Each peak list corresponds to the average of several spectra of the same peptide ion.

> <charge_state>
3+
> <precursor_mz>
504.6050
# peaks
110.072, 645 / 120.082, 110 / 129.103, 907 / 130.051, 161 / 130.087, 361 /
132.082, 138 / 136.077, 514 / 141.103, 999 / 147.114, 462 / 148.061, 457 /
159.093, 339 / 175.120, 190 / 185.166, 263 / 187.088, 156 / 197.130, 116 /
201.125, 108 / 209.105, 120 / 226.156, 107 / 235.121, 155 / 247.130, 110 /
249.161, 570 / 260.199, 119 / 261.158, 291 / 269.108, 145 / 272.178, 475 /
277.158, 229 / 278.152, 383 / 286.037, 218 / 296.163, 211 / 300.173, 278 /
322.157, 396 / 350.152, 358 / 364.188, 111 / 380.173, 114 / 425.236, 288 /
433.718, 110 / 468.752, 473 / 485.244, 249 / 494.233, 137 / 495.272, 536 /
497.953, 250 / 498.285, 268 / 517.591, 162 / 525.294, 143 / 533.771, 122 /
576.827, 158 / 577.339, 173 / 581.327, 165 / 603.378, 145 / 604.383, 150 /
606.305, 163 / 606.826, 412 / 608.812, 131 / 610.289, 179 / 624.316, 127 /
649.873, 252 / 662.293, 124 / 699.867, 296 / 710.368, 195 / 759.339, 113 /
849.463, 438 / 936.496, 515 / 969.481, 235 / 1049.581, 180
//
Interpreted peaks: 110.07 -> immonium H, 129.10 -> y1-H2O, 130.09 -> y1-NH3, 136.08 -> immonium Y, 147.11 -> y1, 159.09 -> immonium W, 201.13 -> int. IS, 226.16 -> int. PK, 235.12 -> int. PH, 249.16 -> int. YI-CO, 261.16 -> y2, 272.18 -> a2, 277.16 -> int. YI, 300.17 -> b2, 322.16 -> int. WY-CO, 350.15 -> int. WY, 364.19 -> int. YIS, 425.24 -> y7++, 468.75 -> y8++, 495.27 -> y4, 525.29 -> y9++, 606.31 -> y5-H2O, 606.83 -> y10++, 624.32 -> y5, 699.87 -> y11++, 849.46 -> y7, 936.50 -> y8, 1049.58 -> y9
Top hit: IWYISPKEPHNK
P(correct): 0.99
Modified residues: none
Calculated monoisotopic mass: 1510.7932 Da
Bonds covered: 9 of 11
Taxon: Escherichia coli

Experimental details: The biological material was derived from Escherichia coli. Which fragmentation method? HCD.